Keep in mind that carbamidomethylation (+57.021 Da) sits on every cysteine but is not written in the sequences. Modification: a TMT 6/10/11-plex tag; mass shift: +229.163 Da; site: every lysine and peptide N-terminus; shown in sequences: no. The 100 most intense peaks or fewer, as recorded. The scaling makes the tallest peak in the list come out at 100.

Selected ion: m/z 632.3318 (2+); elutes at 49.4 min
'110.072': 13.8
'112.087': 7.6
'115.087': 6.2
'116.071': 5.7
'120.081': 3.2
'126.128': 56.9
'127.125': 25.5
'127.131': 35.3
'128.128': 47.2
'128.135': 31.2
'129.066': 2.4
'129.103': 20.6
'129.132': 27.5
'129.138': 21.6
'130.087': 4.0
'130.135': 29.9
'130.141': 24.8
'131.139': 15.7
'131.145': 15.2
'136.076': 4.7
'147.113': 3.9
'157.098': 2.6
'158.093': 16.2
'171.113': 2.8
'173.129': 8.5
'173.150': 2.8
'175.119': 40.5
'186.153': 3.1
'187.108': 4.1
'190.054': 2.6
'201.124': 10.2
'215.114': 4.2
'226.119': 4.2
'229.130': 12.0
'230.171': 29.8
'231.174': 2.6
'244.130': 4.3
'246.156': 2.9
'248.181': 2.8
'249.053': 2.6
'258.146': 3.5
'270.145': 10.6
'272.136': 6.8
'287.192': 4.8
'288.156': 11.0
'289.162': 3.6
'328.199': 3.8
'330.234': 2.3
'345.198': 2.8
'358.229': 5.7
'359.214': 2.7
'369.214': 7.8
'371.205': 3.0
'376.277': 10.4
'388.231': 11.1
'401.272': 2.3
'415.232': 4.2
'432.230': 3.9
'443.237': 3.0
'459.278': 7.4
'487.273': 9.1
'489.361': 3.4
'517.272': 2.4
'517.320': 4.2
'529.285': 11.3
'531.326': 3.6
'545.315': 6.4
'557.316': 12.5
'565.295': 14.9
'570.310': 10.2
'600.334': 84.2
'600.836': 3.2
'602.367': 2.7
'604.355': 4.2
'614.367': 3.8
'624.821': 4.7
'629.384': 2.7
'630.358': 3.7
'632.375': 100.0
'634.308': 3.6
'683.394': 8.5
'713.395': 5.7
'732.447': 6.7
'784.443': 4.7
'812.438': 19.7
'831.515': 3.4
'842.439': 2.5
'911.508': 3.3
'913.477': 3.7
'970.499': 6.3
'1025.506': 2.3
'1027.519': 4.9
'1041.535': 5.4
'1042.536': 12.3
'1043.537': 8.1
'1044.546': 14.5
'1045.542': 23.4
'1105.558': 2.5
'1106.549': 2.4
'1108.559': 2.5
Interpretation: GAEM[Oxidation]LEVGGR (99%)
PTMs: oxidation on M4 | Calculated monoisotopic mass: 1262.6492 Da | Precursor mass error: -0.1 ppm | Bond coverage: 7 of 9 | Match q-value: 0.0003 | Protein: tRNA (cytosine(34)-C(5))-methyltransferase (Nsun2, Q9W4M9) | Position in protein: 308-317 | Precursor neutral mass: 1262.649 Da | Residues the ladder does not order: V7-G9
Matched peaks:
600.334: precursor-CH4SO++
126.128: tag reporter
128.128: tag reporter
175.119: y(1)
127.131: tag reporter
128.135: tag reporter
130.135: tag reporter
230.171: intact tag
129.132: tag reporter
127.125: tag reporter
130.141: tag reporter
129.138: tag reporter
812.438: b(6)-CH4SO
158.093: y(1)-NH3
131.139: tag reporter
131.145: tag reporter
388.231: y(4)
570.310: b(4)-CH4SO
487.273: b(3)
683.394: b(5)-CH4SO
112.087: immonium R-NH3
459.278: a(3)
272.136: y(3)-NH3
713.395: y(7)-CH4SO
358.229: b(2)
287.192: b(1)
215.114: y(2)-NH3
630.358: y(6)
913.477: y(9)-CH4SO
634.308: b(4)
911.508: b(7)-CH4SO
600.836: precursor-CH4SO++ isotope
371.205: y(4)-NH3
231.174: intact tag isotope
842.439: y(8)-CH4SO
517.272: y(5)
330.234: a(2)

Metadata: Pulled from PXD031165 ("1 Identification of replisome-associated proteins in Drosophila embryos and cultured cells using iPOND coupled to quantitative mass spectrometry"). Sample organism: Drosophila melanogaster. The sample: extract: iPOND streptavidin pull-down of EdU-labelled nascent chromatin; multiplexed conditions: EdU pulse and thymidine chase replicates. Proteolysis was carried out with trypsin. Precursor fragmentation: HCD.